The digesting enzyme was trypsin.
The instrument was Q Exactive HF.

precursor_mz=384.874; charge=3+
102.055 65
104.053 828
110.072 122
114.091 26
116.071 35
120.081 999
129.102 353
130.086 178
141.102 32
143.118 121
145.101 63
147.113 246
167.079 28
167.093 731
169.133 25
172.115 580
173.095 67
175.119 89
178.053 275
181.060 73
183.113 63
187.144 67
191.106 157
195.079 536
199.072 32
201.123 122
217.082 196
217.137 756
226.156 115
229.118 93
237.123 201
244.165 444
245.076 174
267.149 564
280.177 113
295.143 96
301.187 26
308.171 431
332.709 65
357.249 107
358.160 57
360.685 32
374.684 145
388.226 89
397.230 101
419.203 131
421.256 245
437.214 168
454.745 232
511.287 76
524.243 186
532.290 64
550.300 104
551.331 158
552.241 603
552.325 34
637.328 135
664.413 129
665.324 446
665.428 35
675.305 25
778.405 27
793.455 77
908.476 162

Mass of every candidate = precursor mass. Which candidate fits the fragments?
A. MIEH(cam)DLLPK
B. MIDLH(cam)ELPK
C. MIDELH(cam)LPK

C, namely MIDELH(cam)LPK.

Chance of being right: 90%
Ions assigned: 102.055 [E immonium]; 104.053 [M immonium]; 110.072 [H immonium]; 129.102 [y1-18]; 130.086 [y1-17]; 147.113 [y1]; 217.137 [a2]; 226.156 [y2-18]; 244.165 [y2]; 332.709 [y5^2]; 357.249 [y3]; 358.160 [int(IDE)]; 388.226 [y6-18^2]; 397.230 [y6^2]; 419.203 [int(ELH(cam)-18)]; 421.256 [int(LH(cam)L)]; 437.214 [int(ELH(cam))]; 454.745 [y7^2]; 511.287 [y8^2]; 550.300 [int(ELH(cam)L)]; 551.331 [y4]; 552.241 [int(DELH(cam))]; 664.413 [y5]; 793.455 [y6]; 908.476 [y7]